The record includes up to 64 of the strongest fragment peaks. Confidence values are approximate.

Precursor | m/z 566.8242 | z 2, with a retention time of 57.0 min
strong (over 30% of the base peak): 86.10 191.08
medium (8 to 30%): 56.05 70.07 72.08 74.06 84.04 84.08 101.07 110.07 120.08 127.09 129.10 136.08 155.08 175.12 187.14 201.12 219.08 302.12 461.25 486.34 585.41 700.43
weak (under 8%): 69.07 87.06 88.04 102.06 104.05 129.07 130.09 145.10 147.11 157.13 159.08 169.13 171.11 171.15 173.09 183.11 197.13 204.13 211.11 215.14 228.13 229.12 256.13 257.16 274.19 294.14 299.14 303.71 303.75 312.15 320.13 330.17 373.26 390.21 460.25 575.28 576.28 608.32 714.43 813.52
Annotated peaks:
y1 +R	175.12
y2 +V	274.19
y3 +V	373.26
y4 +L	486.34
y5 +V	585.41
y6 +D	700.43
y7 +I	813.52
b2 +M(ox)A	219.08
b3 +T	320.13
y2-NH3	257.16
b2-CH4SO	155.08
b3-CH4SO	256.13
b3-H2O	302.12
a2	191.08
internal-AT-CO	145.10
internal-AT	173.09
internal-TI-CO	187.14
internal-TI-H2O	197.13
internal-ID-CO	201.12
internal-TI	215.14
internal-ID	229.12
internal-TID-H2O	312.15
internal-TID	330.17
imm(V)	72.08
imm(T)	74.06
imm(L/I)	86.10
imm(D)	88.04
imm(M)	104.05
First choice: M(ox)ATIDVLVVR, 99%
Modified residues: oxidation on M1; Chemical formula: C49H89N13O15S; Monoisotopic mass: 1131.6322 Da; Intensity explained: 59%; Cleavages seen: 8 of 9; Protein's organism: Fructobacillus tropaeoli; Measured neutral mass: 1131.634 Da

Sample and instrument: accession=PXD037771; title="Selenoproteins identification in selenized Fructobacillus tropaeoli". The sample was taken from Fructobacillus tropaeoli. Recorded for this sample: strain: CRL 2034; material: cell-free extract; medium: MRSf; time: 24 h growth; extract: size-exclusion chromatography selenium peak fraction, trypsin digest. The proteins underwent trypsin digestion. Which instrument and fragmentation? Q Exactive HF and HCD.